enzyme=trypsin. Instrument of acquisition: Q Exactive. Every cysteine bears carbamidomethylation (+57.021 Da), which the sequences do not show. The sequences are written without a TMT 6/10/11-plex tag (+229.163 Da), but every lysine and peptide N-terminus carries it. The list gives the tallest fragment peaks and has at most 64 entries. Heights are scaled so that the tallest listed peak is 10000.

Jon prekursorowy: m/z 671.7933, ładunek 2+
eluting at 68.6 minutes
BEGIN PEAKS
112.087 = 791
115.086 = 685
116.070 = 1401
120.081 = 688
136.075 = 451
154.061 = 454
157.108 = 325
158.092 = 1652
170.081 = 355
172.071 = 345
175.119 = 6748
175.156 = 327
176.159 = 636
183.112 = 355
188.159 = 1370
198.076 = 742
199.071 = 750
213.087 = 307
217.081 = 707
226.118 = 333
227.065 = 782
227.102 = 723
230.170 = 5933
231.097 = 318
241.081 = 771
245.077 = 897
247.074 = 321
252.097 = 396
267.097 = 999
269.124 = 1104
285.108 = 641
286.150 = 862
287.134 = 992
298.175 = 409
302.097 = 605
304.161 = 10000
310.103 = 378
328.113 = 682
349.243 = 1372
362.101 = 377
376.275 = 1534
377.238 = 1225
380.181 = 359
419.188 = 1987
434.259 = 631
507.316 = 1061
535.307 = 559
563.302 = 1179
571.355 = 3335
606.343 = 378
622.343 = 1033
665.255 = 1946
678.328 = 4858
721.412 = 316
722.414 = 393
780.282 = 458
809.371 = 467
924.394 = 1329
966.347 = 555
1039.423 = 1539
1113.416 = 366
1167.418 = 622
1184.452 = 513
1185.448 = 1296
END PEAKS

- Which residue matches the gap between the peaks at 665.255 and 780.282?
  The residue matching the gap of 115.027 is aspartate (D), residue mass 115.027.

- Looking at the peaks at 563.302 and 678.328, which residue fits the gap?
  It works out to 115.026, which fits aspartate (D) (residue mass 115.027).

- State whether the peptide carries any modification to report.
  Modifications to report: none.

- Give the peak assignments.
  175.119 is y_1 +R | 304.161 is y_2 +E | 419.188 is y_3 +D | 665.255 is y_5 +MD | 780.282 is y_6 +D | 966.347 is y_8 +GE | 377.238 is b_1 +F | 434.259 is b_2 +G | 563.302 is b_3 +E | 678.328 is b_4 +D | 809.371 is b_5 +M | 924.394 is b_6 +D | 1039.423 is b_7 +D | 157.108 is y_1-H2O | 158.092 is y_1-NH3 | 286.150 is y_2-H2O | 287.134 is y_2-NH3 | 349.243 is a_1 | 535.307 is a_3 | 217.081 is internal ED-CO | 227.065 is internal ED-H2O | 245.077 is internal ED | 247.074 is internal DM | 302.097 is internal GED | 362.101 is internal DMD | 112.087 is imm. R-NH3 | 120.081 is imm. F | 230.170 is tag ion

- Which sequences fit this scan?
  - FGEDMDDER 99%